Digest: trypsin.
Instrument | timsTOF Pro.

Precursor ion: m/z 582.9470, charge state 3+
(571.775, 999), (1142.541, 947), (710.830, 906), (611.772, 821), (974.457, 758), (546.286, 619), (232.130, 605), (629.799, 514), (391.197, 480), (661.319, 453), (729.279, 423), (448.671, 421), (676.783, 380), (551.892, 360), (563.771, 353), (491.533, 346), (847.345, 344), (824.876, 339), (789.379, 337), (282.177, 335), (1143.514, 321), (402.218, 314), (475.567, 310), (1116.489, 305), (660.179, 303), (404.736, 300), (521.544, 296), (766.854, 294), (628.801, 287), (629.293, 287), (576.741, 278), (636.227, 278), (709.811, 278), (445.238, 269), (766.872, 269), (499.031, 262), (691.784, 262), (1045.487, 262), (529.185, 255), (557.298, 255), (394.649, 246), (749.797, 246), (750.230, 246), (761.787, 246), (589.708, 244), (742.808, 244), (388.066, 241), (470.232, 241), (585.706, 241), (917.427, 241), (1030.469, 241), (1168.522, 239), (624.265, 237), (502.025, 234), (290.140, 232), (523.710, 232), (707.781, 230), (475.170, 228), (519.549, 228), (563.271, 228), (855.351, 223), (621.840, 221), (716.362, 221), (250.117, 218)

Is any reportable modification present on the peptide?
The answer is no.

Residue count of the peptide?
It contains 15 residues.

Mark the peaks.
546.286,y4
661.319,y5 +D
789.379,y6 +Q
917.427,y7 +Q
974.457,y8 +G
1045.487,y9 +A
1142.541,y10 +P
571.775,y10++
628.801,y11++ +N
766.872,y13++ +LY
563.271,y10-NH3++

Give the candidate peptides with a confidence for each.
VDLYNPAGQQDQDRK
P(correct): 0.99

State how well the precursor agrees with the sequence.
-8.1 ppm, based on a calculated m/z of 582.9517.